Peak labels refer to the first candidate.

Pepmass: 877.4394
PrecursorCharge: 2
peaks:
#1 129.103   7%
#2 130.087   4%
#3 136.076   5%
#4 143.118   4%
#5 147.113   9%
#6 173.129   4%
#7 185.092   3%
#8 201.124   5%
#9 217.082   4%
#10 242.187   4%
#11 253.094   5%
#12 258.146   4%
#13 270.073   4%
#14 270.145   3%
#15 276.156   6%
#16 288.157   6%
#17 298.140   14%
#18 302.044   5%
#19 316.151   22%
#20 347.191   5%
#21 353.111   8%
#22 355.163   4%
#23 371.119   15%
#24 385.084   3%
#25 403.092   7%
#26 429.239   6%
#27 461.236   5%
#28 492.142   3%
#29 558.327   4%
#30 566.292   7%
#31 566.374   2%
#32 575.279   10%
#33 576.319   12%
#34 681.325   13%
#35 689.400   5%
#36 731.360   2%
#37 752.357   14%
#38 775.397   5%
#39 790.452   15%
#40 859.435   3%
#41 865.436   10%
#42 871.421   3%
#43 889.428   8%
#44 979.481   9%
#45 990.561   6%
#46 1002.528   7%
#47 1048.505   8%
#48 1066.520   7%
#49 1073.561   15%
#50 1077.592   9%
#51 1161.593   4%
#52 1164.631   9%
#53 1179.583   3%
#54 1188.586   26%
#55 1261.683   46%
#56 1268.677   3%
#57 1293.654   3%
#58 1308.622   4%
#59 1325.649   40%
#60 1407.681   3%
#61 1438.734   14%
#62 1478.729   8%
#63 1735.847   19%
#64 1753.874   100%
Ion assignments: y1 +K = 147.113 | y2 +E = 276.156 | y3 +A = 347.191 | y4 +N = 461.236 | y5 +N = 575.279 | y7 +SI = 775.397 | y8 +N = 889.428 | y9 +L = 1002.528 | y10 +A = 1073.561 | y11 +D = 1188.586 | y12 +H = 1325.649 | y13 +L = 1438.734 | b2 +(fo)-TS = 217.082 | b3 +V = 316.151 | b4 +L = 429.239 | b5 +H = 566.292 | b6 +D = 681.325 | b7 +A = 752.357 | b8 +L = 865.436 | b9 +N = 979.481 | b10 +S = 1066.520 | b12 +IN = 1293.654 | b13 +N = 1407.681 | b14 +A = 1478.729 | y1-H2O = 129.103 | y1-NH3 = 130.087 | y2-H2O = 258.146 | y8-H2O = 871.421 | y12-NH3 = 1308.622 | b3-H2O = 298.140 | b10-H2O = 1048.505 | b11-H2O = 1161.593 | b14-NH3^2 = 731.360 | a3 = 288.157 | p = 1753.874 | internal SI-CO = 173.129 | internal SI = 201.124 | internal HD = 253.094
Possible peptides: {"(fo)-TSVLHDALNSINNAEK": 0.40, "TS(fo)VLHDALNSINNAEK": 0.35, "T(fo)SVLHDALNSINNAEK": 0.15}
These differ only in where the modification sits.
Protein: 40S ribosomal protein S22 (SMACR_02193, A0A8S8ZTY7) | Position in protein: 4-19

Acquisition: In terms of species, the sample is from Sordaria macrospora. Sample details: material: mycelium; medium: biomalt maize medium (BMM), liquid; time: 3 days growth; extract: anti-TagRFP-T pulldown, in-gel tryptic digest. Protease for the digest: trypsin. MS instrument: Q Exactive HF. These are deconvoluted peaks, so an ion of higher charge, the precursor included, can appear at its 1+ m/z.